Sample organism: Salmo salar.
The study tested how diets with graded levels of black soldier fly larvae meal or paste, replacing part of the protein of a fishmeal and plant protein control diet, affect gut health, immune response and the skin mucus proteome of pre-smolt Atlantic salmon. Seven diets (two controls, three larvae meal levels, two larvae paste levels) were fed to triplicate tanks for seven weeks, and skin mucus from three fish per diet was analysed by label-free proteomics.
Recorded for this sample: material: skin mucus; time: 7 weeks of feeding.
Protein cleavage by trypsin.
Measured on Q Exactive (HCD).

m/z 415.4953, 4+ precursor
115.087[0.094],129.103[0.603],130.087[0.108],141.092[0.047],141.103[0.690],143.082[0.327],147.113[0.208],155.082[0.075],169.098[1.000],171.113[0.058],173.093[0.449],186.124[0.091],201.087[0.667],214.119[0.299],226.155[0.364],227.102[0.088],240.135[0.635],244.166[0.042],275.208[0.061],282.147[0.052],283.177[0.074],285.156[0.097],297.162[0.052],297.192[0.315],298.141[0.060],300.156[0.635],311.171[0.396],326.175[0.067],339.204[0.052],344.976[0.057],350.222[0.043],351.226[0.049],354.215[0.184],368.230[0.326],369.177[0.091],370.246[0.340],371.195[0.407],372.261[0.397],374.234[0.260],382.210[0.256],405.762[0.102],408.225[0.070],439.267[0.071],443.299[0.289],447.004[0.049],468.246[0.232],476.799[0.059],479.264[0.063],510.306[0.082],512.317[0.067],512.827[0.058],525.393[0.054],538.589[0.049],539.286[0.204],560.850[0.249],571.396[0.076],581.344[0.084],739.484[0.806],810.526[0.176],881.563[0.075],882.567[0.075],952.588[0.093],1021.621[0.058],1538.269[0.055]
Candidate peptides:
  AEVAPAPAAAAPAKAPKK	almost certain
Molecular formula: C75H127N21O21; Precursor error: +0.3 ppm; Observed mass: 1657.952 Da; Residues whose order the peaks leave open: A1-E2, P12-A13
Explained peaks:
115.087[0.094] = int(AA-CO),129.103[0.603] = y1-H2O,130.087[0.108] = y1-NH3,141.092[0.047] = n/a,141.103[0.690] = int(AP-CO),143.082[0.327] = int(AA),147.113[0.208] = y1,155.082[0.075] = n/a,169.098[1.000] = int(AP),171.113[0.058] = int(VA),173.093[0.449] = a2,186.124[0.091] = n/a,201.087[0.667] = b2,214.119[0.299] = int(AAA),226.155[0.364] = int(PK),227.102[0.088] = n/a,240.135[0.635] = int(APA),244.166[0.042] = n/a,275.208[0.061] = y2,282.147[0.052] = b3-H2O,283.177[0.074] = n/a,285.156[0.097] = int(AAAA),297.162[0.052] = n/a,297.192[0.315] = int(PAK),298.141[0.060] = n/a,300.156[0.635] = b3,311.171[0.396] = int(APAA),326.175[0.067] = n/a,339.204[0.052] = int(VAPA),344.976[0.057] = n/a,350.222[0.043] = n/a,351.226[0.049] = n/a,354.215[0.184] = n/a,368.230[0.326] = int(APAK),369.177[0.091] = n/a,370.246[0.340] = y7^2+,371.195[0.407] = b4,372.261[0.397] = y3,374.234[0.260] = y12^3+,382.210[0.256] = int(PAAAA),405.762[0.102] = y8^2+,408.225[0.070] = int(PAPAA),439.267[0.071] = n/a,443.299[0.289] = y4,447.004[0.049] = n/a,468.246[0.232] = b5,476.799[0.059] = y10^2+,479.264[0.063] = int(PAPAAA),510.306[0.082] = n/a,512.317[0.067] = y11^2+,512.827[0.058] = n/a,525.393[0.054] = n/a,538.589[0.049] = n/a,539.286[0.204] = b6,560.850[0.249] = y12^2+,571.396[0.076] = y5,581.344[0.084] = n/a,739.484[0.806] = y7,810.526[0.176] = y8,881.563[0.075] = y9,882.567[0.075] = y9 13C,952.588[0.093] = y10,1021.621[0.058] = n/a,1538.269[0.055] = n/a